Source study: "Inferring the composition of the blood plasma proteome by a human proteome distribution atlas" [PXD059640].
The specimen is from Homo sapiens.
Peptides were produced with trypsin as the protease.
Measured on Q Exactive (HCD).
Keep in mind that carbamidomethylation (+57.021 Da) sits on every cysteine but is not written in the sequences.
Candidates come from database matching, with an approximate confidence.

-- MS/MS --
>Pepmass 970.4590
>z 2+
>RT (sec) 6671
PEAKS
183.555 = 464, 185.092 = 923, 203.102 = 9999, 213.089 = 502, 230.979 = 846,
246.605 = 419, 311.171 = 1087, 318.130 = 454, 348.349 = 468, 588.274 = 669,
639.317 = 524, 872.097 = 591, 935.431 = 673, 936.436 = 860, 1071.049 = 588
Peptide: NPVNYFAEVEQIAFDPS, probability 45% or NPVNYFAEVEQLAFDPS, probability 45%
I/L variants: identical fragment masses.
Neutral mass: 1938.903 Da
Fragment annotation (best match): y2 (203.102), y3 (318.130), b3 (311.171), b5 (588.274), b8 (935.431), y2-H2O (185.092), internal DP (213.089)